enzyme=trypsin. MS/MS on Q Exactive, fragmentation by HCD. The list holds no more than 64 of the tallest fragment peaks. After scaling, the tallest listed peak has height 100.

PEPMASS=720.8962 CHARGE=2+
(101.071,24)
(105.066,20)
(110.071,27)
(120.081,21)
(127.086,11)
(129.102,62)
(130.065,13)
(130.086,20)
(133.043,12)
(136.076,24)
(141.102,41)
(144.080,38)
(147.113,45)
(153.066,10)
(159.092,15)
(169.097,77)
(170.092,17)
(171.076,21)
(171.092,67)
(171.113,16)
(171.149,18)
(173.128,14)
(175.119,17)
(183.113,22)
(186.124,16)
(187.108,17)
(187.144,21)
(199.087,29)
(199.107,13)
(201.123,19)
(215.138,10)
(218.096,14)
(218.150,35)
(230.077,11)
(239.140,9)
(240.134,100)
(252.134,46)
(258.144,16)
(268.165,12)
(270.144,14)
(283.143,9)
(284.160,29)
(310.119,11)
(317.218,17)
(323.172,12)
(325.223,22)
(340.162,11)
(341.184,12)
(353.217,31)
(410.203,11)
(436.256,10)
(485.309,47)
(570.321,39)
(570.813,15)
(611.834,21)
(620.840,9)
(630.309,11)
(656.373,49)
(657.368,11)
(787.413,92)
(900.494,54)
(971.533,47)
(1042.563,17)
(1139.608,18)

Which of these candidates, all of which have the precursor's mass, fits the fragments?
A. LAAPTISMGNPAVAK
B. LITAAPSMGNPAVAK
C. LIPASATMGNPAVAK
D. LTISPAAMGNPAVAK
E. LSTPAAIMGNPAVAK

Choose E, LSTPAAIMGNPAVAK.

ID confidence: high
Annotation: {"129.102": "y(1)-H2O", "130.086": "y(1)-NH3", "147.113": "y(1)", "173.128": "a(2)", "183.113": "b(2)-H2O", "201.123": "b(2)", "218.150": "y(2)", "240.134": "PAA internal", "252.134": "TPA-H2O internal", "268.165": "PAV internal", "270.144": "TPA internal", "283.143": "NPA internal", "284.160": "b(3)-H2O", "317.218": "y(3)", "340.162": "GNPA internal", "341.184": "TPAA internal", "353.217": "PAAI internal", "485.309": "y(5)", "570.321": "y(12)(2+)", "611.834": "y(13)-H2O(2+)", "620.840": "y(13)(2+)", "656.373": "y(7)", "787.413": "y(8)", "900.494": "y(9)", "971.533": "y(10)", "1042.563": "y(11)"}